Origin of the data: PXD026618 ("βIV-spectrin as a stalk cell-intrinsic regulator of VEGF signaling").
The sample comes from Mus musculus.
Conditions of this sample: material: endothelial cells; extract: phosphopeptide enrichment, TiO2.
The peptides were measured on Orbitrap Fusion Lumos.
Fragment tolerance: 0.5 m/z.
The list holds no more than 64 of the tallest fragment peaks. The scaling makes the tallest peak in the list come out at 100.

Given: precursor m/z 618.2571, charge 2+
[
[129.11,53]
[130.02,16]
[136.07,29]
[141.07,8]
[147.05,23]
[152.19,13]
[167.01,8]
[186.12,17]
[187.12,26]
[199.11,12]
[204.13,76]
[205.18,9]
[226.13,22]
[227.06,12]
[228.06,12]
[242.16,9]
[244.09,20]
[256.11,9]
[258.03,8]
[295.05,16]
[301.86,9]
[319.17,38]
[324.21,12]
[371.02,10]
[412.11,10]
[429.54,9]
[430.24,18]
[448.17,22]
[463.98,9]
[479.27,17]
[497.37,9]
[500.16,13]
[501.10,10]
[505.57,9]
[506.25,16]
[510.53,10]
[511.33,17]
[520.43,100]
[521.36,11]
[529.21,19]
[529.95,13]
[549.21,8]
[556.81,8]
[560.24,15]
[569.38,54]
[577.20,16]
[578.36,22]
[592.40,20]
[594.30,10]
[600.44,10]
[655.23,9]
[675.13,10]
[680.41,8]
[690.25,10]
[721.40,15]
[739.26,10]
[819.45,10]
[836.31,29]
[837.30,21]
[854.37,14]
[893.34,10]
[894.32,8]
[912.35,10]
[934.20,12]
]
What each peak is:
ion	m/z
y_1	147.05
y_2	204.13
y_3	319.17
y_4	448.17
y_8	912.35
b_2	324.21
b_5	675.13
y_2-H2O	186.12
y_2-NH3	187.12
b_2-H3PO4	226.13
b_4-H3PO4	506.25
b_5-H3PO4	577.20
b_6-H3PO4	690.25
b_7-H3PO4	819.45
a_1	129.11
precursor-H3PO4 2+	569.38
Possible sequences:
1. RS[+79.9663]S[+79.9663]LAIEDGK (0.99)
Formula: C44H80N14O23P2
Share of listed intensity explained: 37%
Bonds covered: 6 of 9
Protein: Pleckstrin homology domain-containing family G member 3 (Plekhg3, Q4VAC9)
Position in protein: 735-744
Precursor neutral mass: 1234.500 Da
Order not fixed by the main ion series: R1-S2, S3-A5